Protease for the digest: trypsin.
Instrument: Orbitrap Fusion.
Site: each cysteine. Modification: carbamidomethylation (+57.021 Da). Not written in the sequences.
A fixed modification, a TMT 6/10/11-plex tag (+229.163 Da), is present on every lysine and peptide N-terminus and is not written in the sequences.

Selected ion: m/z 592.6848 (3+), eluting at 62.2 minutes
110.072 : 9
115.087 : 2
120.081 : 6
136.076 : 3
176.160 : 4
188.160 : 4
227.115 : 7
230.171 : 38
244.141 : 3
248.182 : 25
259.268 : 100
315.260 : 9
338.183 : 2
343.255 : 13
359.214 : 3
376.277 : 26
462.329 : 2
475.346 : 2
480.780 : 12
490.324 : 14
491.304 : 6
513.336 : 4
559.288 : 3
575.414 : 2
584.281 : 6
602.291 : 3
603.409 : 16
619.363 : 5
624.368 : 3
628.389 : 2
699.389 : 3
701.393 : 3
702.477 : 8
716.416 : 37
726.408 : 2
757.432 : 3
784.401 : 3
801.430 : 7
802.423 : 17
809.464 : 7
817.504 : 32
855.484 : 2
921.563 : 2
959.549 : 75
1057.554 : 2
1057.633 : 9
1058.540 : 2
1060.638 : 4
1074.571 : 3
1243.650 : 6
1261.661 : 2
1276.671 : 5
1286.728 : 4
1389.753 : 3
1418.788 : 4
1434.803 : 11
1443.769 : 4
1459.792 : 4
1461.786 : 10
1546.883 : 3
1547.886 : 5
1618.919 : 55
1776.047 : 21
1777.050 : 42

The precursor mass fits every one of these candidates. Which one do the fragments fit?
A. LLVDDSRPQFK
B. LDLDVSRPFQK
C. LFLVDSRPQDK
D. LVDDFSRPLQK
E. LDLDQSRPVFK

LFLVDSRPQDK, listed as C. Match counts for b and y ions: 2 for A, 2 for B, 13 for C, 2 for D and 2 for E.

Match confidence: 99%
Peak identities:
  120.08 Imm-F
  230.17 cleaved tag
  315.26 a1
  343.26 b1
  376.28 y1
  462.33 a2
  490.32 b2
  491.30 y2
  575.41 a3
  603.41 b3
  619.36 y3
  699.39 y4-NH3
  702.48 b4
  716.42 y4
  817.50 b5
  855.48 y5-NH3
  959.55 y6
  1057.55 y7-NH3
  1060.64 b7
  1074.57 y7
  1286.73 y9
  1776.05 precursor
  1777.05 precursor 13C